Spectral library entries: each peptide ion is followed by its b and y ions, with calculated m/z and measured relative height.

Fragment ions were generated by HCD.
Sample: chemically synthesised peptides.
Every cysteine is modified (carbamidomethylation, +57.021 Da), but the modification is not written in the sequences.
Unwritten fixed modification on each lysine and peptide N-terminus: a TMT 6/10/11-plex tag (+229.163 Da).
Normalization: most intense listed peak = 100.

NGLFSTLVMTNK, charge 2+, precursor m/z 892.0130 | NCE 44
344.213 / 60 b1+;
376.276 / 52 y1+;
401.235 / 100 b2+;
490.319 / 25 y2+;
514.319 / 79 b3+;
591.366 / 20 y3+;
661.387 / 44 b4+;
722.407 / 23 y4+;
748.419 / 41 b5+;
821.475 / 31 y5+;
849.467 / 45 b6+;
934.559 / 18 y6+;
962.551 / 29 b7+;
1061.619 / 13 b8+

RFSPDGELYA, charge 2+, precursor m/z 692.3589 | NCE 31
253.118 / 32 y2+;
386.271 / 4 b1+;
416.729 / 85 b5++;
445.240 / 3 b6++;
509.761 / 100 b7++;
533.340 / 3 b2+;
566.303 / 83 b8++;
620.372 / 8 b3+;
647.835 / 48 b9++;
832.451 / 17 b5+;
889.473 / 5 b6+;
1018.516 / 69 b7+;
1131.600 / 46 b8+

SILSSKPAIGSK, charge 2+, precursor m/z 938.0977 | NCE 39
317.202 / 53 b1+;
376.276 / 30 y1+;
430.286 / 54 b2+;
463.308 / 16 y2+;
520.329 / 51 y3+;
537.850 / 10 b6++;
543.370 / 41 b3+;
579.884 / 6 y7++;
621.895 / 11 b8++;
623.400 / 5 y8++;
630.402 / 24 b4+;
633.413 / 19 y4+;
666.916 / 10 y9++;
678.437 / 5 b9++;
704.450 / 8 y5+;
706.948 / 3 b10++;
717.434 / 14 b5+;
723.458 / 9 y10++;
780.000 / 6 y11++;
801.503 / 100 y6+;
1074.692 / 33 b6+;
1158.761 / 6 y7+;
1171.745 / 3 b7+;
1242.782 / 8 b8+;
1245.793 / 4 y8+;
1332.825 / 9 y9+;
1355.866 / 7 b9+;
1412.888 / 2 b10+;
1445.909 / 5 y10+;
1499.920 / 2 b11+

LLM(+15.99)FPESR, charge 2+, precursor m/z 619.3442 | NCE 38
175.119 / 28 y1+;
262.151 / 100 y2+;
343.254 / 44 b1+;
456.338 / 35 b2+;
488.246 / 14 y4+;
603.374 / 14 b3+;
635.315 / 8 y5+;
750.442 / 7 b4+;
976.538 / 4 b6+